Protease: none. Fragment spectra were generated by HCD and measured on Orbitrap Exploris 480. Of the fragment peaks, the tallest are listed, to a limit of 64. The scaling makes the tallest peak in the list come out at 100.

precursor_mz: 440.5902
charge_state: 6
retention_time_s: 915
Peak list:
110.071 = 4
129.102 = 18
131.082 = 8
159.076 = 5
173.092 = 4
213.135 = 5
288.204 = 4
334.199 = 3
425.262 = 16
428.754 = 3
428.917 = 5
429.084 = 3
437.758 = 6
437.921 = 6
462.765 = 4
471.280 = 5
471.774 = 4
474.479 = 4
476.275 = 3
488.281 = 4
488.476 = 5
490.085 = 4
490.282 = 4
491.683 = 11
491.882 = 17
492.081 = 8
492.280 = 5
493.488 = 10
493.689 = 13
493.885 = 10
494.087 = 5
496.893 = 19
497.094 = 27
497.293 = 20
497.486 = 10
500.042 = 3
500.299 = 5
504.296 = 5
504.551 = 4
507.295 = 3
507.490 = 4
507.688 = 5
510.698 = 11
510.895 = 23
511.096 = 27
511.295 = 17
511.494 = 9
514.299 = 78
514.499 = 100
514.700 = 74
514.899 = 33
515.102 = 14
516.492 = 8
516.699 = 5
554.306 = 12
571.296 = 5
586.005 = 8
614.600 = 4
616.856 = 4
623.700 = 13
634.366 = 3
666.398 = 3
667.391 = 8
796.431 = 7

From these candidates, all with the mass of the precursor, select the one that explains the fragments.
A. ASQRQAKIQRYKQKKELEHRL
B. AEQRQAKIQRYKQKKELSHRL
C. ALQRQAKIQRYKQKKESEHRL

Candidate A: ASQRQAKIQRYKQKKELEHRL. Series b and y, matched ions: 13 for A, 3 for B and 4 for C.

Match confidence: very high, 99%
Peak identities: y2+ at 288.204; y3+ at 425.262; y3++ at 213.135; y4+ at 554.306; y5+ at 667.391; y5++ at 334.199; y6+ at 796.431; y7++ at 462.765; y13+++ at 586.005; y14+++ at 623.700; y15+++ at 666.398; y20^6 at 428.754; b2+ at 159.076; b5+ at 571.296; a2+ at 131.082; immonium H at 110.071